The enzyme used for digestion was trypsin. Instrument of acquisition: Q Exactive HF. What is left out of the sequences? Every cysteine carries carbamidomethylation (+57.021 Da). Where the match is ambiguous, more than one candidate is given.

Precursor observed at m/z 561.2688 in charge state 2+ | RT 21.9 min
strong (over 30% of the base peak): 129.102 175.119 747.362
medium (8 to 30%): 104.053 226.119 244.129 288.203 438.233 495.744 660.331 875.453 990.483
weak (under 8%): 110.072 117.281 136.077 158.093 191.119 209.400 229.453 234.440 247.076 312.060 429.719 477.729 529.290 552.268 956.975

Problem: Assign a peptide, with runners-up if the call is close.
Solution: MDKSNEELR (firm)

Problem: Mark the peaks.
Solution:
104.05: immonium M
158.09: y1-NH3+
175.12: y1+
244.13: int(DK)
247.08: b2+
288.20: y2+
429.72: y7-NH3++
438.23: y7++
495.74: y8++
552.27: precursor-H2O++
660.33: y5+
747.36: y6+
875.45: y7+
990.48: y8+